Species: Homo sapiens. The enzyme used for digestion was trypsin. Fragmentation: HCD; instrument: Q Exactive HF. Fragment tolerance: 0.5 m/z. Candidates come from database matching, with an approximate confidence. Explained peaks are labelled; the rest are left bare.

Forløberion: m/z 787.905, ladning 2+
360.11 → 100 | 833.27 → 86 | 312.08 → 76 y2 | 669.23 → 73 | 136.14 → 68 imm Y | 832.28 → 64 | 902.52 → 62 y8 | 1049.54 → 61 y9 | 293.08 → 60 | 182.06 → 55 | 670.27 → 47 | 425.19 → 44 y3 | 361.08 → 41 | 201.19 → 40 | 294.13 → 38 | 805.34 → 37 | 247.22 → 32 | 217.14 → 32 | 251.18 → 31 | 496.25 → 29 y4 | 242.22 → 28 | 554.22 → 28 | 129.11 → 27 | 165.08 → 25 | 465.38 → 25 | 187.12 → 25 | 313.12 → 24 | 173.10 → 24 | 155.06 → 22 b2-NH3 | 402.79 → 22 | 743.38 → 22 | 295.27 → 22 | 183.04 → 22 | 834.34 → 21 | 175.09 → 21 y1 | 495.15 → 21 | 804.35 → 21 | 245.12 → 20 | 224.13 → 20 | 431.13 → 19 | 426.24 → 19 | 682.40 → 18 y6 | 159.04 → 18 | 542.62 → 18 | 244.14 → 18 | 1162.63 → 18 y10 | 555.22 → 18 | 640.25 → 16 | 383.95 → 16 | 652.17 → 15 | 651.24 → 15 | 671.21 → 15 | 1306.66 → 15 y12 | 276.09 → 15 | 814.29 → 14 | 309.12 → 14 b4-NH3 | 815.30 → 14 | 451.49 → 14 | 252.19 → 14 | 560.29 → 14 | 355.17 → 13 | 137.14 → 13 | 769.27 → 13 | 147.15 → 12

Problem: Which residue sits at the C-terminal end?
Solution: R, that is, arginine.

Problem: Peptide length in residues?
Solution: Its length is 15 residues.

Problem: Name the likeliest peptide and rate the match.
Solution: GNPGSLFGYSVALHR (99%)